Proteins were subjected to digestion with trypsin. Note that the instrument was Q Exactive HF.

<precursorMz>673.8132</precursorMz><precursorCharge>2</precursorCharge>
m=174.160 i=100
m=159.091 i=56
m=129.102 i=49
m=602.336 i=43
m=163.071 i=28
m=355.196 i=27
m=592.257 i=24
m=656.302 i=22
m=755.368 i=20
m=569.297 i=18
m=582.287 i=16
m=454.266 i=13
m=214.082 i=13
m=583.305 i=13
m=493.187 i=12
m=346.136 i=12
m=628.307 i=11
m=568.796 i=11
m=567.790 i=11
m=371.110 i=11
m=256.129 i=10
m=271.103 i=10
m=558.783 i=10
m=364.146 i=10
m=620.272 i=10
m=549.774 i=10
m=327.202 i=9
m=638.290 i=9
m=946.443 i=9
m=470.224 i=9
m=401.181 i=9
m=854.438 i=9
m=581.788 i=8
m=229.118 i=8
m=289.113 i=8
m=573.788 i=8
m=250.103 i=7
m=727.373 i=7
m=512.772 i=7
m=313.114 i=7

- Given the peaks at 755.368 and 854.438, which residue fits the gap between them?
  Measured gap 99.070 versus residue mass 99.068: a match to valine (V).

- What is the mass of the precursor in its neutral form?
  1345.612 Da, the result of (m/z minus 1.00728) times 2.

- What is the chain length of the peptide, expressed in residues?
  It has 14 residues.

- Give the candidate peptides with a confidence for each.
  VDWPSAVVEGGSSG
P(correct): 0.99

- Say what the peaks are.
  163.071 [y(2) +SG]; 250.103 [y(3) +S]; 364.146 [y(5) +GG]; 493.187 [y(6) +E]; 592.257 [y(7) +V]; 946.443 [y(11)]; 401.181 [b(3) +VDW]; 656.302 [b(6) +PSA]; 755.368 [b(7) +V]; 854.438 [b(8) +V]; 289.113 [y(4)-H2O]; 346.136 [y(5)-H2O]; 638.290 [b(6)-H2O]; 628.307 [a(6)]; 727.373 [a(7)]; 256.129 [int. PSA]; 355.196 [int. PSAV]; 454.266 [int. PSAVV]; 583.305 [int. PSAVVE]; 159.091 [imm(W)]

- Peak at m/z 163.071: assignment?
  The signal at m/z 163.071 corresponds to y(2), namely the last 2 residues (SG), charge 1+.

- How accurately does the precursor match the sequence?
  m/z calculated: 673.8148. Resulting error: -2.3 ppm.